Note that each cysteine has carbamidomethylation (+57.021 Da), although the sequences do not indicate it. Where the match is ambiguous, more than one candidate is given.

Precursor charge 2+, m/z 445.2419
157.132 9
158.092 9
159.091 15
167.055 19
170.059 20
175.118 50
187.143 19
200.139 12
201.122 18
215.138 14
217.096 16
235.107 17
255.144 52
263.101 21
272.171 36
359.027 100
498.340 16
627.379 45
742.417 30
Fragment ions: 158.092 y1-NH3, 175.118 y1, 235.107 a2, 255.144 y2-NH3, 263.101 b2, 272.171 y2, 498.340 y4, 627.379 y5
Peptide: FDELLPR (almost certain, 98%)
Modifications: none
Chemical formula: C41H64N10O12
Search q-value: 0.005
Neutral mass: 888.469 Da
Residues the ladder does not order: F1-D2

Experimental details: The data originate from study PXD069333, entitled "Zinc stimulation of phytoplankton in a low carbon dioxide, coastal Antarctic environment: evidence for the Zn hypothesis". Conditions of this sample: organism: marine phytoplankton community (marine metagenome); material: seawater particulate biomass on GFF filter; setting: coastal Antarctic surface ocean, shipboard incubation. The proteins had been digested by trypsin. Acquisition instrument: Orbitrap Fusion.